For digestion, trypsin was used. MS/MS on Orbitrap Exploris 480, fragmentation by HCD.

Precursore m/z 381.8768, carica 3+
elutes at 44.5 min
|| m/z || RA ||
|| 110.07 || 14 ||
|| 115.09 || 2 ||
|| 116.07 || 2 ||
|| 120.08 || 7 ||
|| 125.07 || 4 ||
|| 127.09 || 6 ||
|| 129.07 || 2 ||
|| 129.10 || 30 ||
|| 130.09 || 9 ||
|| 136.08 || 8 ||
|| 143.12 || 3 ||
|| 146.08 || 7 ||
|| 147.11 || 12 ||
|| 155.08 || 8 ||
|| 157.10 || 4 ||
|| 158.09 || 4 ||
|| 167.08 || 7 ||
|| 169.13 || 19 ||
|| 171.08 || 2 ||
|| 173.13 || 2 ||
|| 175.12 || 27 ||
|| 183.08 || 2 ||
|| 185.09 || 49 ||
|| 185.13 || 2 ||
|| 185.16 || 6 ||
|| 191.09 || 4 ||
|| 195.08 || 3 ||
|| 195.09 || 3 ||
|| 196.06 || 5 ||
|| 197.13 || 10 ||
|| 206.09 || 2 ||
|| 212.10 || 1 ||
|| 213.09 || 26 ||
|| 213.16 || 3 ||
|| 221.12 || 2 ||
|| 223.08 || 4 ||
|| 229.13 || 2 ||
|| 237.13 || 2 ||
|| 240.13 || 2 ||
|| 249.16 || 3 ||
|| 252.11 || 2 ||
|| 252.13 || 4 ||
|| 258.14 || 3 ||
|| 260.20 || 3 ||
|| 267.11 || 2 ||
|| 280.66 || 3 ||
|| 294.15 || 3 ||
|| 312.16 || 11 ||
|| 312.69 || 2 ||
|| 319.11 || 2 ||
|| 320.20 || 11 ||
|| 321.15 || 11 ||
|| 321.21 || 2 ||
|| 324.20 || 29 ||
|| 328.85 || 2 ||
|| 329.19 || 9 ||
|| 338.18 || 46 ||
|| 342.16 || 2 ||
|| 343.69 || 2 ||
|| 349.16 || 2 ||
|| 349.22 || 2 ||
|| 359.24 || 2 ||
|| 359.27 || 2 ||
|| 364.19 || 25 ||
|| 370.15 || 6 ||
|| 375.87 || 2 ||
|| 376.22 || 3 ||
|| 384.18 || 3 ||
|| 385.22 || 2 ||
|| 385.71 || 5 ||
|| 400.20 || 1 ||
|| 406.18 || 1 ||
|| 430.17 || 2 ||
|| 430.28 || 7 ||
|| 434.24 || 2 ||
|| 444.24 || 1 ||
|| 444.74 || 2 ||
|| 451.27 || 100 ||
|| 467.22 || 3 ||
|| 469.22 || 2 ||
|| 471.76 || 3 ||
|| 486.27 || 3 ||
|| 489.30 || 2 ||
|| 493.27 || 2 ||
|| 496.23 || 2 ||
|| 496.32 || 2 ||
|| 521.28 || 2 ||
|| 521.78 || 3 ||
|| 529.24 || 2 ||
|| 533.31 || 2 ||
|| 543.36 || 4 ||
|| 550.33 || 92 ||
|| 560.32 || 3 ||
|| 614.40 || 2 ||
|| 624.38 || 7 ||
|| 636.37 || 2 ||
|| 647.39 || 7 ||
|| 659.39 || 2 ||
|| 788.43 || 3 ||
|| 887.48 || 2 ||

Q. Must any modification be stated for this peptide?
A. Negative.

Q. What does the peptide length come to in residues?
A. It contains 10 residues.

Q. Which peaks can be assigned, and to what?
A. imm(H) 110.07; y1-H2O 129.10; y1-NH3 130.09; imm(Y) 136.08; y1 147.11; b2-NH3 183.08; a3 229.13; y2 260.20; b4-H2O 338.18; y3 359.27; prec-H2O^3 375.87; b7-H2O^2 384.18; y6-H2O^2 385.71; b5-H2O 467.22; y4 496.32; y5 659.39; y6 788.43

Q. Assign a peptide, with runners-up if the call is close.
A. QAGVEYHVLK (confident)
Apparently also in the isolation window: VGPGGHFLTQK/3 at m/z 380.88, with b2 157.10; y3 376.22; y4 489.30; y5 636.37; y8 887.48